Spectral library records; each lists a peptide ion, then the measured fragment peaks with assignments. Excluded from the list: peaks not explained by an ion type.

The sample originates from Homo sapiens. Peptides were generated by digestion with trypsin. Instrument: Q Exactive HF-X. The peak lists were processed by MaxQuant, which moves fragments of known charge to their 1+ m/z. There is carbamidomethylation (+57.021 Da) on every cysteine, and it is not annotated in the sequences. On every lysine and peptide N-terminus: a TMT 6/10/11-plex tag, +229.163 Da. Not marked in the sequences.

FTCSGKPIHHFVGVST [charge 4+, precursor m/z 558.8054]
102.055 = 7 "y(1)-H2O"
110.071 = 62 "imm H"
120.066 = 23 "y(1)"
120.081 = 8 "imm F"
189.087 = 14 "y(2)-H2O"
207.098 = 11 "y(2)"
230.170 = 35 "tag ion"
257.140 = 6 "internal HF-CO"
285.135 = 6 "internal HF"
377.239 = 4 "b(1)"
1111.634 = 5 "a(6)"
1139.628 = 35 "b(6)"
1321.771 = 24 "a(8)"
1349.766 = 35 "b(8)"
1458.829 = 35 "a(9)"
1486.824 = 100 "b(9)"
1595.888 = 27 "a(10)"
1623.883 = 28 "b(10)"
1742.958 = 13 "a(11)"
1770.952 = 11 "b(11)"
1927.042 = 6 "b(13)"
Probability correct: 99%